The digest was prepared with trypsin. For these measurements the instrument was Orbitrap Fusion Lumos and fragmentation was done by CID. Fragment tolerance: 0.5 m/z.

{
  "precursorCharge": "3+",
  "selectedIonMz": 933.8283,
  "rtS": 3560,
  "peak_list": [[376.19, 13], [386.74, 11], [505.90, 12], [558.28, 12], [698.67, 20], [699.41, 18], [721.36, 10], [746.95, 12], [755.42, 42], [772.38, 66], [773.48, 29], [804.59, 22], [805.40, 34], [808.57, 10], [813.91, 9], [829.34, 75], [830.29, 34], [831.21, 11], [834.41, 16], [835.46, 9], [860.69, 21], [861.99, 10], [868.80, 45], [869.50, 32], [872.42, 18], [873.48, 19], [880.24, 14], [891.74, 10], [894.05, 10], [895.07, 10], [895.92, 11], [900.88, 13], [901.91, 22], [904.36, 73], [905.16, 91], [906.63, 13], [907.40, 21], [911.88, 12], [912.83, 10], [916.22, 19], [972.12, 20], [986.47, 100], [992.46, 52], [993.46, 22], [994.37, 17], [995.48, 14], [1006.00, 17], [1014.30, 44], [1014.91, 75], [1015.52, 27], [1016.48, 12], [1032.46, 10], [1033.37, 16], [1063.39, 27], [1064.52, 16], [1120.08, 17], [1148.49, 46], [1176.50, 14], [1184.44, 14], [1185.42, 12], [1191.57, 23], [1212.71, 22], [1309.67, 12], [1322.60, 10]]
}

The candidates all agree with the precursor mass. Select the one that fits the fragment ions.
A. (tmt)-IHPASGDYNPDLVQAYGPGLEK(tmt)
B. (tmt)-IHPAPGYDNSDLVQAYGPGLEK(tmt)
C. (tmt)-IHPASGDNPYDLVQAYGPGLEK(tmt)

Option A. Matched b and y ions by option: 20 for A, 17 for B and 18 for C.

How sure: almost certain, 99%
Fragment matches: 376.19 = y1 +K(tmt); 772.38 = y5; 386.74 = y5²⁺; 829.34 = y6 +G; 992.46 = y7 +Y; 1191.57 = y9 +QA; 808.57 = y13²⁺; 907.40 = b7; 1184.44 = b9 +YN; 698.67 = b11²⁺ +PD; 755.42 = b12²⁺ +L; 805.40 = b13²⁺ +V; 868.80 = b14²⁺ +Q; 904.36 = b15²⁺ +A; 986.47 = b16²⁺ +Y; 1014.91 = b17²⁺ +G; 1148.49 = b20²⁺ +PGL; 1212.71 = b21²⁺ +E; 1063.39 = y8 or b18²⁺; 773.48 = y5 13C; 830.29 = y6 13C; 993.46 = y7 13C; 1185.42 = b9 13C